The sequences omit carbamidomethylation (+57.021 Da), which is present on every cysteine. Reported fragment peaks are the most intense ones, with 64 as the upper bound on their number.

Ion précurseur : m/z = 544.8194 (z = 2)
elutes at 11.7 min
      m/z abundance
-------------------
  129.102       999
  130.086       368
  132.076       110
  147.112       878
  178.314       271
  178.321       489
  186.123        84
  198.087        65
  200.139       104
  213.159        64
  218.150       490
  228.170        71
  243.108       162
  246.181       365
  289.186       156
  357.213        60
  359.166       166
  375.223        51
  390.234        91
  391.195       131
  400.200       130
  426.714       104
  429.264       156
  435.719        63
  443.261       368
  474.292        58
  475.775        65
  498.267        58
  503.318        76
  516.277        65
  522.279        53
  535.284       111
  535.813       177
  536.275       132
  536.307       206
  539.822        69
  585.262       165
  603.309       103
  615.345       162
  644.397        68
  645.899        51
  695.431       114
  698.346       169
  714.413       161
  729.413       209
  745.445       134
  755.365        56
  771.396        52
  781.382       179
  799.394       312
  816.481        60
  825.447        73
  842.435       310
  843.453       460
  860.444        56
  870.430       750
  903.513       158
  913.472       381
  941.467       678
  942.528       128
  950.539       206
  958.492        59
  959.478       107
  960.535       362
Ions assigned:
m/z 129.102: y1-H2O
m/z 130.086: y1-NH3
m/z 147.112: y1
m/z 186.123: b2
m/z 228.170: y2-H2O
m/z 246.181: y2
m/z 357.213: y3-H2O
m/z 375.223: y3
m/z 474.292: y4
m/z 498.267: b6-H2O
m/z 516.277: b6
m/z 535.813: precursor-H2O 2+
m/z 536.307: precursor-NH3 2+
m/z 615.345: b7
m/z 644.397: y6
m/z 714.413: b8
m/z 745.445: y7
m/z 816.481: y8
m/z 825.447: b9-H2O
m/z 843.453: b9
m/z 903.513: y9
m/z 942.528: b10
m/z 960.535: y10
Peptide candidates:
1) KGSATAVVEVK (confidence 99%)
Chemical formula: C47H85N13O16; Theoretical neutral mass: 1087.6237 Da; Intensity explained: 41%; Backbone bonds with an ion: 10 of 10; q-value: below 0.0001; Order not fixed by the main ion series: none
Likely co-fragmented peptide: SDRPELTAAK/2 at m/z 544.29, with y2 218.150, y3 289.186, b3 359.166, y4 390.234, y5 503.318, b5 585.262, b6 698.346, y7 729.413, b7 799.394, b8 870.430, b9 941.467

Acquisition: Sample details: organism: Homo sapiens; method: Orbitrap Fusion Lumos, trypsin digest, EThcD. The proteins underwent trypsin digestion. The method of fragmentation was HCD.